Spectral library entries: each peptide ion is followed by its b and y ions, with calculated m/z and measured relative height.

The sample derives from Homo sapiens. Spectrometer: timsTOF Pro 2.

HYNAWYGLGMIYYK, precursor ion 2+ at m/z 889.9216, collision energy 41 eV
```
301.130  23 b2
310.176  100 y2
415.172  50 b3
473.239  19 y3
486.210  38 b4
586.324  62 y4
672.289  87 b5
774.385  69 y6
835.352  69 b6
892.374  75 b7
944.491  31 y8
1005.458  23 b8
1062.479  19 b9
1107.554  83 y9
1193.520  42 b10
1293.634  60 y10
1306.604  42 b11
1469.667  48 b12
```

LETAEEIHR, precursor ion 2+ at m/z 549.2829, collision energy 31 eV
```
243.134  40 b2
312.178  29 y2
344.182  73 b3
425.262  50 y3
554.305  100 y4
683.347  82 y5
754.384  50 y6
855.432  63 y7
984.474  73 y8
```

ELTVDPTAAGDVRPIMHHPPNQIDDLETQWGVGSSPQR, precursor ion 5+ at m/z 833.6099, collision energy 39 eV
```
243.134  36 b2
316.162  38 y6++
344.182  40 b3
400.230  59 y3
443.250  30 b4
487.246  46 y9++
487.262  36 y4
551.275  44 y10++
558.277  28 b5
574.294  26 y5
631.316  100 y6
655.330  17 b6
711.865  16 b14++
730.384  52 y7
787.406  81 y8
833.927  30 b16++
894.432  26 y16++
902.457  31 b17++
955.473  7 b10
973.485  43 y9
1064.009  16 y19++
1070.500  31 b11
1101.544  25 y10
1245.632  8 b23++
1360.658  32 b25++
1417.201  7 b26++
```

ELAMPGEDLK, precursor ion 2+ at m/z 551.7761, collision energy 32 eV
```
243.134  15 b2
260.197  9 y2
314.171  15 b3
375.224  19 y3
504.266  3 y4
561.288  10 y5
658.341  100 y6
789.381  21 y7
843.355  13 b8
860.418  22 y8
```

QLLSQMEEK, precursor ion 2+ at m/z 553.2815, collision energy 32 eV
```
242.150  51 b2
405.198  100 y3
536.238  88 y4
570.325  22 b5
664.297  55 y5
751.329  92 y6
864.413  92 y7
977.497  47 y8
```

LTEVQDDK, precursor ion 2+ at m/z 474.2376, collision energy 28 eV
```
377.167  58 y3
505.225  35 y4
604.294  78 y5
733.336  100 y6
834.384  65 y7
```

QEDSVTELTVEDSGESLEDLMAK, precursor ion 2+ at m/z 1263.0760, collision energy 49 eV
```
349.190  100 y3
460.167  46 b4
462.274  12 y4
559.236  55 b5
577.301  13 y5
660.284  52 b6
706.344  42 y6
789.326  44 b7
819.428  25 y7
902.410  12 b8
906.460  73 y8
1003.458  15 b9
1035.503  56 y9
1092.524  37 y10
1102.526  13 b10
1346.596  31 b12
1423.626  51 y13
```